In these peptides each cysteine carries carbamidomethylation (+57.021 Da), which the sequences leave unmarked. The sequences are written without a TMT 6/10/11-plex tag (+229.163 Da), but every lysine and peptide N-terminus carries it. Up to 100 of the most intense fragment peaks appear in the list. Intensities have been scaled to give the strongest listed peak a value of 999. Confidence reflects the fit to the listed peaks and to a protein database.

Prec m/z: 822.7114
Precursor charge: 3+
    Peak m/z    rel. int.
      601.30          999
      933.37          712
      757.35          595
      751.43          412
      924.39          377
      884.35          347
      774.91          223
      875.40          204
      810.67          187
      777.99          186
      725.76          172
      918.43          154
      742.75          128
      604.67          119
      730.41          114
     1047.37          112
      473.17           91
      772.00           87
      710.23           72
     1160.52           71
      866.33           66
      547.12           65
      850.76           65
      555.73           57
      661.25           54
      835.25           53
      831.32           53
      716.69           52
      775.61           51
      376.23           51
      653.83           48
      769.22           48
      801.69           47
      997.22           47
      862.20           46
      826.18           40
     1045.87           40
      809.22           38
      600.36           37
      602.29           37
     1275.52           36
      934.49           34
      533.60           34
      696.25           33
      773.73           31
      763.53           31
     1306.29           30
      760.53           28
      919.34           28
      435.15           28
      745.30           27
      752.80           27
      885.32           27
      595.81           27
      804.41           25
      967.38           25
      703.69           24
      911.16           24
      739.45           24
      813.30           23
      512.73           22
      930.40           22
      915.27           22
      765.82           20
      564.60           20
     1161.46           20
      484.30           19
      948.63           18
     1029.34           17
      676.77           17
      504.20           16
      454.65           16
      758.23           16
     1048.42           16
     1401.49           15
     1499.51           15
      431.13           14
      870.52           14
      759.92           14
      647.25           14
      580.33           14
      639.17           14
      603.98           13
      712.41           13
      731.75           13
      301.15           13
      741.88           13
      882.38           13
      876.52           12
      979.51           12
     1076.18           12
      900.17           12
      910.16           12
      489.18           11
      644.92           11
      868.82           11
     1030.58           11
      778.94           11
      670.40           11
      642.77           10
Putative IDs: {"S(+79.97)RPTSEGS(+79.97)DIESTEPQK": "55%", "SRPTS(+79.97)EGS(+79.97)DIESTEPQK": "25%", "SRPT(+79.97)SEGS(+79.97)DIESTEPQK": "20%"}
The peaks do not settle the modification site.
Species: Homo sapiens
Neutral mass: 2465.112 Da
Assigned peaks (first sequence): 376.23 y1, 601.30 y3, 730.41 y4, 831.32 y5, 918.43 y6, 1047.37 y7, 1160.52 y8, 1275.52 y9, 751.43 b4, 967.38 b6, 512.73 b7(2+), 1306.29 b9, 653.83 b9(2+), 710.23 b10(2+), 774.91 b11(2+), 933.37 b14(2+), 1045.87 b16(2+), 813.30 y5-H2O, 435.15 b6-H3PO4(2+), 547.12 b8-H3PO4(2+), 604.67 b9-H3PO4(2+), 661.25 b10-H3PO4(2+), 725.76 b11-H3PO4(2+), 769.22 b12-H3PO4(2+), 884.35 b14-H3PO4(2+), 924.39 b14-H2O(2+), 602.29 y3 isotope, 919.34 y6 isotope, 1048.42 y7 isotope, 1161.46 y8 isotope

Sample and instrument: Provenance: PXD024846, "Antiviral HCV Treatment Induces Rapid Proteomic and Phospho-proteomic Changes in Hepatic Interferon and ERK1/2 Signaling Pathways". The sample material stems from Homo sapiens. Experimental condition: material: liver biopsy; clinical group: chronic hepatitis C virus infection; treatment: before and after direct-acting antiviral therapy mixed in TMT plex. The instrument was Orbitrap Fusion. The fragment scans are low resolution (about ±0.5 m/z).